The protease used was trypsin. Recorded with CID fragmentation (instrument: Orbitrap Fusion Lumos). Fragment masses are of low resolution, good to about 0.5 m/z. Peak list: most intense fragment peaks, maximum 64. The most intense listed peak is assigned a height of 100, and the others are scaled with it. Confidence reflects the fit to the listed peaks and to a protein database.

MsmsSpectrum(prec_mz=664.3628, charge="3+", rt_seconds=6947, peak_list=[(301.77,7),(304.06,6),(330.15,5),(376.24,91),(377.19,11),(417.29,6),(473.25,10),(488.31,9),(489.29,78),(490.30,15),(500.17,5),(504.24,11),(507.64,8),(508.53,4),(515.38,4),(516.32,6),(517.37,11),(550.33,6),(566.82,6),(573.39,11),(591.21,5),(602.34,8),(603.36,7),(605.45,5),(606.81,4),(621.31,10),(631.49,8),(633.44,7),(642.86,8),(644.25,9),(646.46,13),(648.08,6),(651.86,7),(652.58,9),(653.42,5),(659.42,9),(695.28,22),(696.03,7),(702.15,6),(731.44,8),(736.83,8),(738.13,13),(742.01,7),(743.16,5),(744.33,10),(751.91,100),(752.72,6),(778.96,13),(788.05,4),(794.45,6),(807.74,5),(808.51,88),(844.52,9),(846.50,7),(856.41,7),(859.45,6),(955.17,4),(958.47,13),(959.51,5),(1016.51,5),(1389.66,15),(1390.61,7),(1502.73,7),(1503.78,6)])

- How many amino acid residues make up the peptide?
  The peptide has 15 residues.

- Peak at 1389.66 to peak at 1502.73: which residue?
  The gap is 113.07, which matches leucine or isoleucine (L/I), residue mass 113.08.

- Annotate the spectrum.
  y3^2 (301.77), y4^2 (330.15), y1 (376.24), y1+i (377.19), y2 (489.29), y2+i (490.30), b4 (504.24), y7^2 (517.37), y8^2 (566.82), a5 (573.39), y3 (602.34), y9^2 (631.49), y4 (659.42), b12^2 (695.28), y10^2 (696.03), y11^2 (744.33), b13^2 (751.91), b14^2 (808.51), b7 (859.45), b8 (958.47), b8+i (959.51), y7-NH3 (1016.51), b12 (1389.66), b13 (1502.73), b13+i (1503.78)

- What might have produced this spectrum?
  LLNYPEEVDC(cam)VGLIK(tmt)
Confidence in the match: 99%
Other possibilities: none found

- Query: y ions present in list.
  y1, y2, y3, y4, y7, y8, y9, y10 and y11.

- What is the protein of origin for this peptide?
  Centrosomal protein of 44 kDa (CEP44, Q9C0F1), residues 19 to 33.

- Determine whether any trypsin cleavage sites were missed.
  No site was missed.